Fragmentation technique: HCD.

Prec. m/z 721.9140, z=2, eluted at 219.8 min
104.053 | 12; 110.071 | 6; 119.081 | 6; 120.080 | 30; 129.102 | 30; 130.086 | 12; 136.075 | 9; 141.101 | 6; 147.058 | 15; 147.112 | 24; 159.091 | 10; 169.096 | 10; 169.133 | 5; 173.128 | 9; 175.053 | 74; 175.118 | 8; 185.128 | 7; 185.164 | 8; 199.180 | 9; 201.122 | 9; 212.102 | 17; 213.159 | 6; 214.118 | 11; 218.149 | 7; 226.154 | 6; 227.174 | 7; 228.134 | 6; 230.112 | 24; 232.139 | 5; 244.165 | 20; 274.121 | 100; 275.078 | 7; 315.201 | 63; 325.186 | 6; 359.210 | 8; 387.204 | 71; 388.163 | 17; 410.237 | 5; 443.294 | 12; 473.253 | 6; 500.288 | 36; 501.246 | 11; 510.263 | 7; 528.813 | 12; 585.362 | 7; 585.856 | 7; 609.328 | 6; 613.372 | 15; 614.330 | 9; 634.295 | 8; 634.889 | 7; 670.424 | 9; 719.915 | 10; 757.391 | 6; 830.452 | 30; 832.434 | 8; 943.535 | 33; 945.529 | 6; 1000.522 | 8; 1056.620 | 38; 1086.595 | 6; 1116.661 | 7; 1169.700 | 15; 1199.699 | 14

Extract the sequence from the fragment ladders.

The neutral mass is 1441.813 Da for the 2+ precursor at m/z 721.9140.

y series (read from the C-terminus; start 19.018, water plus a proton):
y1 147.112: +128.094 = K
y2 218.149: +71.037 = A
y3 315.201: +97.052 = P
y4 443.294: +128.093 = K
y6 670.424: +227.130 = a gap consistent with A + R, or L/I + N, or Q + V
y7 830.452: +160.028 = C(+57.02)
y8 943.535: +113.083 = L/I
y9 1056.620: +113.085 = L/I
y10 1169.700: +113.080 = L/I
The gap from the last y ion to the whole peptide (MH+) is 273.12, which corresponds to a gap consistent with C(+57.02) + L/I, or S + W

b ladder (N-terminus first), start = proton (1.007):
b? 175.053: +174.046 = perhaps S + S
b? 274.121: +99.068 = V
b? 387.204: +113.083 = L/I
b? 500.288: +113.084 = L/I
b? 613.372: +113.084 = L/I
b? 1000.522: +387.150 = a gap that this step does not resolve

The steps fix (174.046 Da)VLLLC(cam)(227.130 Da)KPAK, where a mass stands for residues that they leave open. Read L as L or I.

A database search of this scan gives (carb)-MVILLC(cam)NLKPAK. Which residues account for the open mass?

(carb)-M weighs 174.046, for the gap of 174.046.
NL weighs 227.127, for the gap of 227.130.
The whole peptide comes to 1441.815 Da, against 1441.813 measured.

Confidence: high
Marked peaks: 147.112 (y_1) | 218.149 (y_2) | 315.201 (y_3) | 443.294 (y_4) | 670.424 (y_6) | 830.452 (y_7) | 943.535 (y_8) | 1056.620 (y_9) | 528.813 (y_9^2+) | 1169.700 (y_10) | 634.889 (y_11^2+) | 175.053 (b_1) | 274.121 (b_2) | 387.204 (b_3) | 500.288 (b_4) | 613.372 (b_5) | 1000.522 (b_8) | 129.102 (y_1-H2O) | 130.086 (y_1-NH3) | 201.122 (y_2-NH3) | 147.058 (a_1) | 359.210 (a_3) | 141.101 (internal PA-CO) | 169.096 (internal PA) | 185.164 (internal VI-CO) | 199.180 (internal IL-CO) | 213.159 (internal VI) | 226.154 (internal KP) | 227.174 (internal IL) | 228.134 (internal NL) | 275.078 (internal C(cam)N) | 388.163 (internal LC(cam)N) | 501.246 (internal LLC(cam)N) | 104.053 (Imm-M)